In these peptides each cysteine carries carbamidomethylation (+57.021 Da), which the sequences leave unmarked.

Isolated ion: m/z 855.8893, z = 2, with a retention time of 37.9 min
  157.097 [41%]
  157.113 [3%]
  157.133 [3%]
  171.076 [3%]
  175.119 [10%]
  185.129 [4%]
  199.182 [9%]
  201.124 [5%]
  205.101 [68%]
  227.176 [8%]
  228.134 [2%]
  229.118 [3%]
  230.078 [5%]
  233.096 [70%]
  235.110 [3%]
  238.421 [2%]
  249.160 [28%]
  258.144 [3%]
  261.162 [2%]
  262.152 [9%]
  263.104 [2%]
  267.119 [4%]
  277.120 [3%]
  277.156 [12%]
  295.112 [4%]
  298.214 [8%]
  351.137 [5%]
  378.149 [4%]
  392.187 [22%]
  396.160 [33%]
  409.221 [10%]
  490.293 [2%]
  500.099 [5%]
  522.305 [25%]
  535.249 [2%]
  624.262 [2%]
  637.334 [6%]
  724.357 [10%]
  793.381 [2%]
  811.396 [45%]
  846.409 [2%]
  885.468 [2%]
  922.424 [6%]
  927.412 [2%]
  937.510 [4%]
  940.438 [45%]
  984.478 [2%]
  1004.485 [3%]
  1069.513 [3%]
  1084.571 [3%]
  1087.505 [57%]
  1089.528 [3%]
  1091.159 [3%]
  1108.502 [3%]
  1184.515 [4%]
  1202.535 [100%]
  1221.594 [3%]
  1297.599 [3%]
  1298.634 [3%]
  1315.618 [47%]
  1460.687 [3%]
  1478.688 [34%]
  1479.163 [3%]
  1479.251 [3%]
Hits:
  TMYLDFESSDIFSR [0.99]
Molecular formula: C76H111N17O26S
Observed mass: 1709.764 Da
Interpreted peaks: y10 at 1202.535, b2 at 233.096, a2 at 205.101, y9 at 1087.505, y11 at 1315.618, y7 at 811.396, y8 at 940.438, y12 at 1478.688, b3 at 396.160, int YL-CO at 249.160, y4 at 522.305, int YL at 277.156, y1 at 175.119, y3 at 409.221, y6 at 724.357, y2 at 262.152, y5 at 637.334, y8-H2O at 922.424, int LD-CO at 201.124, int MY at 295.112, int MY-CO at 267.119, y10-H2O at 1184.515, b3-H2O at 378.149, int FS at 235.110, int FE at 277.120, y11-H2O at 1297.599, int LD at 229.118, y7-H2O at 793.381, int IF at 261.162, int DF at 263.104, y9-H2O++ at 535.249

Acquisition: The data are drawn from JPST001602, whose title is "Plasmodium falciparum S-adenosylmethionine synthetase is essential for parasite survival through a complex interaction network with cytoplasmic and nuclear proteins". Biotin labelling (50 µM); streptavidin bead enrichment; SP3 tryptic digestion; nanoLC on HSS-T3 C18 with a 40-min gradient; Orbitrap Exploris 480 positive-mode DDA Top10; label-free quantification in MaxQuant; three technical replicates. Proteolytic enzyme: trypsin. MS2 fragmentation method: HCD.